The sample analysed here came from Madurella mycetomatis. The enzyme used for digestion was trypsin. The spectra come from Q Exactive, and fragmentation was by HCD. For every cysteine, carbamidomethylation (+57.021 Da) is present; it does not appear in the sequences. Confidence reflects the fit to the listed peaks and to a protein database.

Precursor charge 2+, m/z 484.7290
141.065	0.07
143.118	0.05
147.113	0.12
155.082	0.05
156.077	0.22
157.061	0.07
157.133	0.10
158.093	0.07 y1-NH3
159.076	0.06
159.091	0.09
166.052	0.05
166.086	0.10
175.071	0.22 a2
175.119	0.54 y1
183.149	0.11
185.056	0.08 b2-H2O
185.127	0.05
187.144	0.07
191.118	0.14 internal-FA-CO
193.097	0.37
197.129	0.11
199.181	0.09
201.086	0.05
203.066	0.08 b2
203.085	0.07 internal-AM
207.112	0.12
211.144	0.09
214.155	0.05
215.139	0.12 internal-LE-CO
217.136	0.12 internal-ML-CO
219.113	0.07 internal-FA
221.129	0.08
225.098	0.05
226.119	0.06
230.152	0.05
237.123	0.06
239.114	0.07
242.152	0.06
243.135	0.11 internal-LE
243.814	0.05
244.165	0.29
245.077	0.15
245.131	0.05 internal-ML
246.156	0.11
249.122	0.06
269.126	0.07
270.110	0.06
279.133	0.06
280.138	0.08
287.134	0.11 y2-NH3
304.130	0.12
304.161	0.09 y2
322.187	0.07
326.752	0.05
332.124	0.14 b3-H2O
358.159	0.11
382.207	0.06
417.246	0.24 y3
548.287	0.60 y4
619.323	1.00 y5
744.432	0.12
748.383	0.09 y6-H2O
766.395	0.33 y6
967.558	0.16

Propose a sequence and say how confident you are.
{"DSFAMLER": "99%"}

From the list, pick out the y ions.
y1, y2, y3, y4, y5 and y6.

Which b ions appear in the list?
b2.